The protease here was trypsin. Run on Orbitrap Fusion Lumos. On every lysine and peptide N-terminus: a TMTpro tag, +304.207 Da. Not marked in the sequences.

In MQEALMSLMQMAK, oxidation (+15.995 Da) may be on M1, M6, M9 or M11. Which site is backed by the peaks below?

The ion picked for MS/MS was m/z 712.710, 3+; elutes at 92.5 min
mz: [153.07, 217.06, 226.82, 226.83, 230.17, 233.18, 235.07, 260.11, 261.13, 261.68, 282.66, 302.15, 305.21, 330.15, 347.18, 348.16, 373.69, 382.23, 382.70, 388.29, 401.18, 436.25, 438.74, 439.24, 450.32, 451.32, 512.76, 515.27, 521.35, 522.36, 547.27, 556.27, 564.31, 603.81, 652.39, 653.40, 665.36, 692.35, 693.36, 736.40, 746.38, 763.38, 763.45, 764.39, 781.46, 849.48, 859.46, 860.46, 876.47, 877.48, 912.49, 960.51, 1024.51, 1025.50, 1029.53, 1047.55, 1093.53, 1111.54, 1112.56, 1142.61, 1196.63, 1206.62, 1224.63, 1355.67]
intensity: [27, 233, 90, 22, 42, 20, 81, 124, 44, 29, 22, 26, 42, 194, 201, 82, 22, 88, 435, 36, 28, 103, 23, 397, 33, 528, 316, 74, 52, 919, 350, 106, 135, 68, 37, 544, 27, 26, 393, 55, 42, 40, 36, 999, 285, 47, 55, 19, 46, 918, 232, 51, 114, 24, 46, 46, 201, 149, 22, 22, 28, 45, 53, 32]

Compatible with y5 at 912.49, b6 at 1024.51 and b7 at 1111.54: M6. Not compatible: M9. Evidence: b3 at 693.36, b4 at 764.39 and b5 at 877.48. Fits M6. Does not fit M1. Looking at y3 at 653.40, y4 at 781.46 and y5 at 912.49, the match is with M6, not with M11. The residue carrying it is M6: MQEALM(ox)SLMQMAK.

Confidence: 99%
Fragment assignments: 217.06 internal M(ox)S-18; 235.07 internal M(ox)S; 260.11 internal MQ; 261.13 internal LM(ox); 261.68 y2(2+); 305.21 whole tag; 330.15 internal LM(ox)S-18; 348.16 internal LM(ox)S; 436.25 b1; 451.32 y1; 522.36 y2; 564.31 b2; 653.40 y3; 665.36 a3; 693.36 b3; 736.40 a4; 746.38 b4-18; 763.45 y4-18; 764.39 b4; 781.46 y4; 849.48 a5; 859.46 b5-18; 860.46 b5-17; 877.48 b5; 912.49 y5; 960.51 b6-64; 1024.51 b6; 1047.55 b7-64; 1093.53 b7-18; 1111.54 b7; 1196.63 a8; 1206.62 b8-18; 1224.63 b8; 1355.67 b9